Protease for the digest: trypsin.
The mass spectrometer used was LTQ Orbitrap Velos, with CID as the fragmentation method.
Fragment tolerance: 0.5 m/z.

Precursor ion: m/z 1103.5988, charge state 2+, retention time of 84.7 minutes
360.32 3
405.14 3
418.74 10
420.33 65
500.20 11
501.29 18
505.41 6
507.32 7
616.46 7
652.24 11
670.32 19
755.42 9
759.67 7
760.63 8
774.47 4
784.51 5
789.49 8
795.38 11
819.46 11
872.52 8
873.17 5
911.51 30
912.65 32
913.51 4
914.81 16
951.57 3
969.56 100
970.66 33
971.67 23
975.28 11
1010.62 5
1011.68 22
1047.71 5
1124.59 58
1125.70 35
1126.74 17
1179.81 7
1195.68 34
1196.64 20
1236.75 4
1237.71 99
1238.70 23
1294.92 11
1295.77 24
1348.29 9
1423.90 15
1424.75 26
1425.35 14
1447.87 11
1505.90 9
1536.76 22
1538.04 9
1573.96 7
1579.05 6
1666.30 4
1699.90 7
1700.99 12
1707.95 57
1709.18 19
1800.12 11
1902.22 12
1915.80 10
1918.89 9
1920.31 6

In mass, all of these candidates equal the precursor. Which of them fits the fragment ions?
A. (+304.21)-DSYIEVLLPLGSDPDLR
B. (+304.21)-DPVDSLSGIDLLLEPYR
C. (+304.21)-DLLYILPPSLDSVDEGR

Best fit: A
The matched b and y ions number 18 for A, 2 for B and 1 for C.

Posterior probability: 99%
Explained peaks: 500.20 -> y4, 872.52 -> y8, 969.56 -> y9, 1195.68 -> y11, 1294.92 -> y12, 1423.90 -> y13, 1536.76 -> y14, 1699.90 -> y15, 420.33 -> b1, 507.32 -> b2, 670.32 -> b3, 912.65 -> b5, 1011.68 -> b6, 1124.59 -> b7, 1237.71 -> b8, 1447.87 -> b10, 1918.89 -> b15, 951.57 -> y9-H2O, 652.24 -> b3-H2O, 1573.96 -> b12-H2O, 755.42 -> a4, 913.51 -> b5 isotope, 970.66 -> y9 isotope, 1125.70 -> b7 isotope, 1196.64 -> y11 isotope, 1238.70 -> b8 isotope